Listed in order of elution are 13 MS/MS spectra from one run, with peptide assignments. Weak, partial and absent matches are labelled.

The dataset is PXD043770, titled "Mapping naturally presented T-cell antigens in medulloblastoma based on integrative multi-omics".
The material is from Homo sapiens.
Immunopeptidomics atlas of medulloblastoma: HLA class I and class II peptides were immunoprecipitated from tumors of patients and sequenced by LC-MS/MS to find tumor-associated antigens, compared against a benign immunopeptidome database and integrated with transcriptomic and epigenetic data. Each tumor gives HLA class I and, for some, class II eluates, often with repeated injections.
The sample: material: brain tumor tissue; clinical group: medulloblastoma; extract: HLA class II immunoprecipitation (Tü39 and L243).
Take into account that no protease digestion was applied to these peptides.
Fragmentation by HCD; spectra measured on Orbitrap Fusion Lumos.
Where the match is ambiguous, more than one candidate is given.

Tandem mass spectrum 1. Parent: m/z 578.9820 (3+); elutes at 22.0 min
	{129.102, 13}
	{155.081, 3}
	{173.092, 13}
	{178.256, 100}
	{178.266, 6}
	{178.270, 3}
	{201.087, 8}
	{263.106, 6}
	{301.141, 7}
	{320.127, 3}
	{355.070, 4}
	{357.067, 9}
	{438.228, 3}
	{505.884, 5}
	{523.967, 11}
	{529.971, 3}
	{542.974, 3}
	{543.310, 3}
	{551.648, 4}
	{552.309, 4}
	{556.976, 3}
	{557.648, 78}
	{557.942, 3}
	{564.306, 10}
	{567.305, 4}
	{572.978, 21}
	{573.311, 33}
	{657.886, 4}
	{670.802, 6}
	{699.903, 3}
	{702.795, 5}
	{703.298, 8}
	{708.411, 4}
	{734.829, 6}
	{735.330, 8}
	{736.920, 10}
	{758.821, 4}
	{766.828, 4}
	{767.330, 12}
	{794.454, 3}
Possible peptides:
1. GYRVRVTPKEKTGPM(ox)	60%
Fragment assignments: y2 at 263.11, y3 at 320.13, precursor-CH4SO+++ at 557.65, precursor-H2O+++ at 572.98, precursor-NH3+++ at 573.31, b11++ at 657.89, b12-NH3++ at 699.90, b12++ at 708.41, b13++ at 736.92

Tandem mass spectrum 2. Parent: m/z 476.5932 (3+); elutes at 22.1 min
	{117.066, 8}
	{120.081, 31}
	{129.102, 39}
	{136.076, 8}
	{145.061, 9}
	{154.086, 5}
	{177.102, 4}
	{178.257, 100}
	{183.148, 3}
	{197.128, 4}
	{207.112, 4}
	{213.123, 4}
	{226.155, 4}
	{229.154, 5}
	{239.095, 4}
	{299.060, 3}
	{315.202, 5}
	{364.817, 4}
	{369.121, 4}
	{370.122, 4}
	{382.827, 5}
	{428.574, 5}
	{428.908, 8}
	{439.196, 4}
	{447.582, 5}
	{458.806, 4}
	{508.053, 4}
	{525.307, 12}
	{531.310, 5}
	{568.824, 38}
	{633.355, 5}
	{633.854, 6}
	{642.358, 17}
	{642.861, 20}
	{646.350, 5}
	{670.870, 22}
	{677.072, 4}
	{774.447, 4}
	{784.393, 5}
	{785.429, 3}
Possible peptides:
1. SGFSFKKNKKEAG	99%
Chemical formula: C64H102N18O19
Explained intensity: 46%
Species: Homo sapiens
Fragment assignments: a2 at 117.07, imm. F at 120.08, b2 at 145.06, y11+++ at 428.57, y11+++ 13C at 428.91, internal GFSF at 439.20, y12+++ at 447.58, y9++ at 525.31, y10++ at 568.82, y11-H2O++ at 633.36, y11-H2O++ 13C at 633.85, y11++ at 642.36, y11++ 13C at 642.86, y6 at 646.35, y12++ at 670.87, y7 at 774.45

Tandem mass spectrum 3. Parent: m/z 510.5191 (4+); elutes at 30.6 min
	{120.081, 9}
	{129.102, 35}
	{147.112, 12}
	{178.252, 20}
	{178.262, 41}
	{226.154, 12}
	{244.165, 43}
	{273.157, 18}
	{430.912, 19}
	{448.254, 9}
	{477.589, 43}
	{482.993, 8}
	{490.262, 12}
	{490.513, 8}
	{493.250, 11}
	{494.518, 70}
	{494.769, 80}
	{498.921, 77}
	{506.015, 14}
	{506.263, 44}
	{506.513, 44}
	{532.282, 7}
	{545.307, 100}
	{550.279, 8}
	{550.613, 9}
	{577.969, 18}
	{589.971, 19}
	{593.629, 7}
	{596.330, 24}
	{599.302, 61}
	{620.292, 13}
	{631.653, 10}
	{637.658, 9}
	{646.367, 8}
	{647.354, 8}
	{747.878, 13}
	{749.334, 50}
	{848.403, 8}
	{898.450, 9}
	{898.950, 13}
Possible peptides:
1. WRYNEVKKKM(ox)DPGFPK	99%
Chemical formula: C94H143N25O24S
Explained intensity: 79%
Species: Homo sapiens
Fragment assignments: imm. F at 120.08, y1-H2O at 129.10, y1 at 147.11, y2-H2O at 226.15, y2 at 244.17, y5++ at 273.16, y11+++ at 430.91, y4 at 448.25, precursor-CH4SO++++ at 494.52, precursor-CH4SO++++ 13C at 494.77, b11+++ at 498.92, precursor-H2O++++ at 506.02, precursor-NH3++++ at 506.26, precursor-NH3++++ 13C at 506.51, y9++ at 532.28, y5 at 545.31, b13+++ at 550.28, b13+++ 13C at 550.61, y10++ at 596.33, b14+++ at 599.30, b4 at 620.29, b15+++ at 631.65, b11++ at 747.88, b5 at 749.33, b6 at 848.40, b14++ at 898.45, b14++ 13C at 898.95

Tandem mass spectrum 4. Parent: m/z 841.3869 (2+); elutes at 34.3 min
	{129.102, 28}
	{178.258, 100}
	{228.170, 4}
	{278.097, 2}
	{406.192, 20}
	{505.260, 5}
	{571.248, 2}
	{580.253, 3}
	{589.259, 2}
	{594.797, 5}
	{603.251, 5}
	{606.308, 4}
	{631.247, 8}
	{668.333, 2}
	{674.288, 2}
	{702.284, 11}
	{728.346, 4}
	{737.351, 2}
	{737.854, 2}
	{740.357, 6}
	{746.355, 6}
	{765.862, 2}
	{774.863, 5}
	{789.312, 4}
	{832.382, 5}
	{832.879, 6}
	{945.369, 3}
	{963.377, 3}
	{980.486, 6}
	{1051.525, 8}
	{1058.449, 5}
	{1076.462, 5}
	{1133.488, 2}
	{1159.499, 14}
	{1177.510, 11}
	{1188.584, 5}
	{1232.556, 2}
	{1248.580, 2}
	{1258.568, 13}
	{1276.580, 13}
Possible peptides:
1. SDGSFHASSSLTVKSGD	99%
Chemical formula: C69H108N20O29
Explained intensity: 59%
Species: Homo sapiens
Fragment assignments: internal VK at 228.17, y3 at 278.10, y4 at 406.19, y5 at 505.26, b12-H2O++ at 580.25, b12++ at 589.26, y12++ at 594.80, a6 at 603.25, y6 at 606.31, b6 at 631.25, y13++ at 668.33, a7 at 674.29, b7 at 702.28, b15-H2O++ at 737.35, b15-H2O++ 13C at 737.85, y15++ at 740.36, b15++ at 746.36, b16-H2O++ at 765.86, b16++ at 774.86, b8 at 789.31, precursor-H2O++ at 832.38, precursor-NH3++ at 832.88, b10-H2O at 945.37, b10 at 963.38, y10 at 980.49, y11 at 1051.53, b11-H2O at 1058.45, b11 at 1076.46, b12-H2O at 1159.50, b12 at 1177.51, y12 at 1188.58, a13 at 1248.58, b13-H2O at 1258.57, b13 at 1276.58

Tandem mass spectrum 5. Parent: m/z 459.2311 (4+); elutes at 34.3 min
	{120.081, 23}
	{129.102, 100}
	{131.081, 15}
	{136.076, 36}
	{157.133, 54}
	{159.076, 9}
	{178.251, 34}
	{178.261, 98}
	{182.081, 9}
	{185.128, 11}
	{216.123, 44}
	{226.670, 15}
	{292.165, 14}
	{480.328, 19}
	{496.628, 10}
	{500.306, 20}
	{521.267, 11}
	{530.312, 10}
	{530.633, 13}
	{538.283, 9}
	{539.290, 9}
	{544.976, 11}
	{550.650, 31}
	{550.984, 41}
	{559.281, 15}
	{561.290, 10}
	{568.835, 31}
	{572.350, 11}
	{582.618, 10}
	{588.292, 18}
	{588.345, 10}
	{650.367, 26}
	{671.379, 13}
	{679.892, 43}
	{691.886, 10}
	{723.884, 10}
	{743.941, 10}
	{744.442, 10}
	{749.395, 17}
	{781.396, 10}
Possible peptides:
1. ASNDM(ox)YHSRALQVVRA	99%
Chemical formula: C76H124N26O25S
Explained intensity: 26%
Species: Homo sapiens
Fragment assignments: a2 at 131.08, imm. Y at 136.08, b2 at 159.08, y9++ at 500.31, y13+++ at 521.27, y14+++ at 559.28, y10++ at 568.84, y5 at 572.35, y15+++ at 588.29, y11++ at 650.37, y12-CH4SO++ at 691.89, y12++ at 723.88, y13-CH4SO++ at 749.40, y13++ at 781.40

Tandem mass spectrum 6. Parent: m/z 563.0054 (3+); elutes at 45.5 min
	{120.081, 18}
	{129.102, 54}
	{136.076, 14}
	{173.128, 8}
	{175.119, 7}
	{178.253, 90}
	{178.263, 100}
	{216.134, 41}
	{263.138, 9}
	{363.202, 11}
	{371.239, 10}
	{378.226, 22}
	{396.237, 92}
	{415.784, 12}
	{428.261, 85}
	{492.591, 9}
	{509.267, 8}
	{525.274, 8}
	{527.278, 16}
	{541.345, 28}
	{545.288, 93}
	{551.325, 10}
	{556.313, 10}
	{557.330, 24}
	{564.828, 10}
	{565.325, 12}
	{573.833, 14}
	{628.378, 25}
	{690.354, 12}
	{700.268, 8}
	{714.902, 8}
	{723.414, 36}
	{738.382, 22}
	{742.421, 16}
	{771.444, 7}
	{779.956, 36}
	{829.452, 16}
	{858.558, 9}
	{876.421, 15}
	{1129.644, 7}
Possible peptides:
1. KILRYALSNSIGPVR	99%
Chemical formula: C76H131N23O20
Explained intensity: 36%
Species: Homo sapiens
Fragment assignments: imm. Y at 136.08, y1 at 175.12, y7-NH3++ at 363.20, y3 at 371.24, y4 at 428.26, y5 at 541.35, precursor-NH3+++ at 557.33, b10-H2O++ at 564.83, b10-NH3++ at 565.33, b10++ at 573.83, y6 at 628.38, y13-NH3++ at 714.90, y13++ at 723.41, y7 at 742.42, y14-NH3++ at 771.44, y14++ at 779.96, y8 at 829.45, b7 at 858.56, b10-NH3 at 1129.64

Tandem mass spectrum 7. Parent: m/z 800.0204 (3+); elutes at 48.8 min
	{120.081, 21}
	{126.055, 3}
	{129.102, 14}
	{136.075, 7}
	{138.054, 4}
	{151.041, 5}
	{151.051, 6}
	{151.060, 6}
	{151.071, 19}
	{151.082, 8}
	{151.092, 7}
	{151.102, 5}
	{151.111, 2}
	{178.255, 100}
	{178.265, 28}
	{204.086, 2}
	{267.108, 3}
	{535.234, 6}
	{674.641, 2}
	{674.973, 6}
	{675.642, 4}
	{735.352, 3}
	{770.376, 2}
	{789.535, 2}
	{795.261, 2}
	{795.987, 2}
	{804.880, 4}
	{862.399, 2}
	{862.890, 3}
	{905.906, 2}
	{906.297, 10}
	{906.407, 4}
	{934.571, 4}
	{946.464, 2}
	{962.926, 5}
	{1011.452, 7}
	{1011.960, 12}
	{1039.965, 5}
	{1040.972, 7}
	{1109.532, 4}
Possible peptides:
1. GDFGPNSDGSFHASSSLTVKSGDE	90%
Chemical formula: C100H148N28O41
Explained intensity: 22%
Species: Homo sapiens
Fragment assignments: imm. F at 120.08, y5 at 535.23, y7 at 735.35, y16++ at 804.88, y17++ at 862.40, y18++ at 905.91, y18++ 13C at 906.41, y19++ at 962.93, y20++ at 1011.45, y20++ 13C at 1011.96, b21++ at 1039.97, y11 at 1109.53

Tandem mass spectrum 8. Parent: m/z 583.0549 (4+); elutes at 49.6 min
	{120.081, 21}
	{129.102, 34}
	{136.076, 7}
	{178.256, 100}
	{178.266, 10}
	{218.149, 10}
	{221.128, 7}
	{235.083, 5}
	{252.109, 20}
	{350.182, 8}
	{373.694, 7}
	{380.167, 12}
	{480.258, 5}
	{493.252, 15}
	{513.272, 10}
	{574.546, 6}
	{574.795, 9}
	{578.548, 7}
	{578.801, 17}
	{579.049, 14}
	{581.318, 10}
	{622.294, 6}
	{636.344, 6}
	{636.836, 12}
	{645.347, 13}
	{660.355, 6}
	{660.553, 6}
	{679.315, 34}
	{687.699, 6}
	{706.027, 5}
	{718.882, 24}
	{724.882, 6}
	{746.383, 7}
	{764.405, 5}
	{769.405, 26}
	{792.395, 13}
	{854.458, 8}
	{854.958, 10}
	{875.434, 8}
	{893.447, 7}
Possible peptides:
1. NHQLEGLTFQMKKNAEELKA	99%
Chemical formula: C101H165N29O32S
Explained intensity: 59%
Species: Homo sapiens
Fragment assignments: imm. F at 120.08, y2 at 218.15, b2-NH3 at 235.08, b2 at 252.11, b3 at 380.17, b4 at 493.25, y13+++ at 513.27, precursor-H2O++++ at 578.55, precursor-NH3++++ at 578.80, precursor-NH3++++ 13C at 579.05, y10++ at 581.32, b5 at 622.29, y11-H2O++ at 636.34, y11-NH3++ at 636.84, y11++ at 645.35, y6 at 660.36, b6 at 679.32, y12++ at 718.88, a7 at 764.41, y13++ at 769.41, b7 at 792.40, y15++ at 854.46, y15++ 13C at 854.96, b8-H2O at 875.43, b8 at 893.45

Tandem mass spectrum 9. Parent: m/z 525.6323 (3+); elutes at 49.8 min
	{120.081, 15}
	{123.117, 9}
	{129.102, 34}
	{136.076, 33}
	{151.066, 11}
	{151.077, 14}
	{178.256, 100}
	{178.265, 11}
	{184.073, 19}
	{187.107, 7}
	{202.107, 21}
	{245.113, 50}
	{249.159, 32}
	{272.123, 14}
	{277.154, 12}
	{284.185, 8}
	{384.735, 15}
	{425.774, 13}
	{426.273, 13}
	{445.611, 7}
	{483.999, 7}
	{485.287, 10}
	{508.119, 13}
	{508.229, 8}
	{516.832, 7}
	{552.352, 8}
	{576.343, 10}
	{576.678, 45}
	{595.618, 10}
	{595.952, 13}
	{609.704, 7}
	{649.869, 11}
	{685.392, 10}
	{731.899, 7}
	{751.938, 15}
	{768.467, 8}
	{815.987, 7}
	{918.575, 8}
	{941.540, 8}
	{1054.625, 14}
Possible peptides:
1. LYLSKNQLKELPE	60%
Fragment assignments: imm. Y at 136.08, y2 at 245.11, a2 at 249.16, b2 at 277.15, y11++ at 649.87

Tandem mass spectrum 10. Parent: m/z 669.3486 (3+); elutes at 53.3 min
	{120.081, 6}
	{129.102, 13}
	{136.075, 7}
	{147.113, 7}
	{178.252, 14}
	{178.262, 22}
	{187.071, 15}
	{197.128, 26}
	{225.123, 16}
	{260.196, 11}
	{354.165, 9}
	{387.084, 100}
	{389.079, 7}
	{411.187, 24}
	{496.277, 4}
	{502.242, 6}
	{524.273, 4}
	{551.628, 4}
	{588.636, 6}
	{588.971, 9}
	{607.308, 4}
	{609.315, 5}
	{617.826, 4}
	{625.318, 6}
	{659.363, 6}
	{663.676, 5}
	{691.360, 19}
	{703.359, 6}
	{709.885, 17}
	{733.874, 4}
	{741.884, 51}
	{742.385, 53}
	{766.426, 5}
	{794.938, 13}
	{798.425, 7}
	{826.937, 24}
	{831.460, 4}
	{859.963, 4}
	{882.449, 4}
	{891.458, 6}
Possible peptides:
1. (pyro)-QLEGLTFQM(ox)KKNAEELK	99%
Chemical formula: C88H144N22O29S
Explained intensity: 67%
Species: Homo sapiens
Fragment assignments: imm. F at 120.08, y1-H2O at 129.10, y1 at 147.11, internal EG at 187.07, a2 at 197.13, b2 at 225.12, y2 at 260.20, b3 at 354.17, b4 at 411.19, a5 at 496.28, b5 at 524.27, y14+++ at 551.63, b6-H2O at 607.31, y10-NH3++ at 609.32, y10++ at 617.83, b6 at 625.32, y11-CH4SO++ at 659.36, precursor-NH3+++ at 663.68, y11++ at 691.36, y6 at 703.36, y12-CH4SO++ at 709.89, y12++ at 741.88, y12++ 13C at 742.39, y13-CH4SO++ at 766.43, y14-CH4SO++ at 794.94, y13++ at 798.43, y14++ at 826.94, y7 at 831.46, y15++ at 891.46

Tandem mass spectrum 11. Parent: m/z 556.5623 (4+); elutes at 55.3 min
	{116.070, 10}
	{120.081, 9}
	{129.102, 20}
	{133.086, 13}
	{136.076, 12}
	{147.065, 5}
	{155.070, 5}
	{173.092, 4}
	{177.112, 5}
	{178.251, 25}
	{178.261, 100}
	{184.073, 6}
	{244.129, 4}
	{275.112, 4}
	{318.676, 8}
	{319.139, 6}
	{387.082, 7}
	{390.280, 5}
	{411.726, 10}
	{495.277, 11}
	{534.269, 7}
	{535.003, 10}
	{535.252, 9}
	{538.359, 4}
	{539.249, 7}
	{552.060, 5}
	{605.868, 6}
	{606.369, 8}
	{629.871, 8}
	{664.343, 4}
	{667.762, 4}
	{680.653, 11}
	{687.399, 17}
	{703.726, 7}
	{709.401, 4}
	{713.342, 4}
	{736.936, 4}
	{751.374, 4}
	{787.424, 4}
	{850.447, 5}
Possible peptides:
1. RKESYSVYVYKVLKQVHP	90%
Chemical formula: C104H163N27O27
Explained intensity: 19%
Fragment assignments: y1 at 116.07, imm. Y at 136.08, precursor-H2O++++ at 552.06, y10++ at 605.87, y10++ 13C at 606.37, b5 at 664.34, y11++ at 687.40, y12++ at 736.94, b6 at 751.37, b7 at 850.45

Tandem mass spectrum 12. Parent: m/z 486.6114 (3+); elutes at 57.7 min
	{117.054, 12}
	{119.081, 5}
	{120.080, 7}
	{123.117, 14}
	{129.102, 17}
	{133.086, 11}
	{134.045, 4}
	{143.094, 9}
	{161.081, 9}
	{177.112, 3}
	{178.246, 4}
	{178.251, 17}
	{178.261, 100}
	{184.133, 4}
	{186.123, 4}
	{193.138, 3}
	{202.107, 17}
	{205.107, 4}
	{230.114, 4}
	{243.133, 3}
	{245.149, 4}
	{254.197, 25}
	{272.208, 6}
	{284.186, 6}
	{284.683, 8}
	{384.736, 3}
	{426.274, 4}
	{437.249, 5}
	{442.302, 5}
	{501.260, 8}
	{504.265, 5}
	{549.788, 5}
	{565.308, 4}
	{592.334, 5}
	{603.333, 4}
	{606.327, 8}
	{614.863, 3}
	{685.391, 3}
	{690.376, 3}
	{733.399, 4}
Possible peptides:
1. TQGKIVDLVKELD	90%
Chemical formula: C64H112N16O22
Explained intensity: 6%
Species: Homo sapiens
Fragment assignments: y1 at 134.05, b2 at 230.11, y4 at 504.27, y5 at 603.33, y11++ at 614.86

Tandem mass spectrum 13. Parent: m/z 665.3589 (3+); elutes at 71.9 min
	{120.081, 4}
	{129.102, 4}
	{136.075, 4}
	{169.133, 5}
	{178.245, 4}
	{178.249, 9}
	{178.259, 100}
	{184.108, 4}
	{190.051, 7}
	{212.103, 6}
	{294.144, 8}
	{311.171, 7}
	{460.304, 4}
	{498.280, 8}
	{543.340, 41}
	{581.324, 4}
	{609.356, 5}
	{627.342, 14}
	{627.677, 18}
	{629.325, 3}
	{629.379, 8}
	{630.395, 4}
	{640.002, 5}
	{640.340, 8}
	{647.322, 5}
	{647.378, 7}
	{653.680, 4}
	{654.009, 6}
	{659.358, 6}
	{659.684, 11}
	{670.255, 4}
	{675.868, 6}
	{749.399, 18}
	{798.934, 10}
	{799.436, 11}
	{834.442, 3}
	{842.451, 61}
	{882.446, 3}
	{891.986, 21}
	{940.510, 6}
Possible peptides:
1. NPVSVFWKTVSRRFAEA	90%
Chemical formula: C92H140N26O24
Explained intensity: 45%
Species: Homo sapiens
Fragment assignments: imm. F at 120.08, a2 at 184.11, b2 at 212.10, b3-NH3 at 294.14, b3 at 311.17, y16+++ at 627.34, y16+++ 13C at 627.68, precursor-H2O+++ at 659.36, precursor-NH3+++ at 659.68, y11++ at 675.87, y6 at 749.40, y13++ at 798.93, y13++ 13C at 799.44, y14++ at 842.45, y15++ at 891.99, y16++ at 940.51